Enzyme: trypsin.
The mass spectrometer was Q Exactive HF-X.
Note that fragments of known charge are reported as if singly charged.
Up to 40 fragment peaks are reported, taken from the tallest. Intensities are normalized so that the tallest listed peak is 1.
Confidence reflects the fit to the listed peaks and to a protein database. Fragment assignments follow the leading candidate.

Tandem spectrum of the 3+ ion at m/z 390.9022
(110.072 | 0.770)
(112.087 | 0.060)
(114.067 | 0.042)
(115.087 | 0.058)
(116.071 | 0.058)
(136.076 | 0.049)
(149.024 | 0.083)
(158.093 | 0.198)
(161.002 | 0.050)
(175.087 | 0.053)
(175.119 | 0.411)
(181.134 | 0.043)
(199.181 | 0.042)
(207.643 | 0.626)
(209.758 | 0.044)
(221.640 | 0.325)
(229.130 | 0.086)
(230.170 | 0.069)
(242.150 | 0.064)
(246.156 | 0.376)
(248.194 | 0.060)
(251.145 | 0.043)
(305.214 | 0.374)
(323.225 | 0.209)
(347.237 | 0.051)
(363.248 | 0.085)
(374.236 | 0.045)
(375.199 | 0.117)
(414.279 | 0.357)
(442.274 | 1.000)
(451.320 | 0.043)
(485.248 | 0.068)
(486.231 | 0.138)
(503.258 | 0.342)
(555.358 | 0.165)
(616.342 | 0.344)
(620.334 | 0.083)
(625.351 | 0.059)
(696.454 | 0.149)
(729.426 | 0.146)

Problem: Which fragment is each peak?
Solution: 175.12 y1 +R | 246.16 y2 +A | 375.20 y3 +E | 503.26 y4 +Q | 616.34 y5 +L | 729.43 y6 +L | 442.27 b1 +(+304.21)-H | 221.64 b1++ | 555.36 b2 +L | 158.09 y1-NH3 | 229.13 y2-NH3 | 485.25 y4-H2O | 486.23 y4-NH3 | 414.28 a1 | 242.15 internal-LQ | 110.07 immonium H | 112.09 immonium R-NH3 | 305.21 whole tag

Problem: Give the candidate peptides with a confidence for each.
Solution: (+304.21)-HLLQEAR (99%)

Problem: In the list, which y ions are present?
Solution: y1, y2, y3, y4, y5 and y6.

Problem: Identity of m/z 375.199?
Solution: m/z 375.199 = y3; the last 3 residues (EAR), charge 1+.

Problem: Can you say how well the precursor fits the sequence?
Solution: Theoretical m/z 390.9020; mass error +0.5 ppm.